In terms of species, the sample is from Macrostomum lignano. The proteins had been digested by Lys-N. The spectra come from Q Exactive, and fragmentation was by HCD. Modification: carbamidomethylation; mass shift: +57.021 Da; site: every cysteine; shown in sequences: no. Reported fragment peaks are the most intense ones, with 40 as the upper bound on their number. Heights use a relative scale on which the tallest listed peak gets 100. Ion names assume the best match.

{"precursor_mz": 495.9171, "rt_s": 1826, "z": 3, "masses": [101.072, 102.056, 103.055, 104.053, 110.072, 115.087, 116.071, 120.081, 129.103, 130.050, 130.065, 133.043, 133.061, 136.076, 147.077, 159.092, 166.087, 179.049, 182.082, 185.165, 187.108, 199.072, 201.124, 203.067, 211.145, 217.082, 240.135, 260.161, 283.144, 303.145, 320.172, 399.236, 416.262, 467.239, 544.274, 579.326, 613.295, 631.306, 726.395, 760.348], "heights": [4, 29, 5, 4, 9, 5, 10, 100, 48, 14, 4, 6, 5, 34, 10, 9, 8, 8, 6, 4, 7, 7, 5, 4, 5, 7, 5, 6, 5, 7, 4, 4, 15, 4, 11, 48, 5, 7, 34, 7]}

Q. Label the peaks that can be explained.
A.
y1 +Q: 147.08
y2 +L: 260.16
y3 +R: 416.26
y4 +Y: 579.33
y5 +F: 726.40
b5: 544.27
b6 +S: 631.31
b7 +E: 760.35
y1-NH3: 130.05
y3-NH3: 399.24
b2-NH3: 240.14
b6-H2O: 613.30
int(TD-H2O): 199.07
int(DS): 203.07
int(TD): 217.08
int(YR): 320.17
int(FYR): 467.24
Q immonium: 101.07
E immonium: 102.06
F immonium: 120.08
Y immonium: 136.08

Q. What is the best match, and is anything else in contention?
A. KQATDSEFYRLQ [99%]

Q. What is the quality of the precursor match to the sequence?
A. The m/z should be 495.9159 in theory, so the error is +2.4 ppm.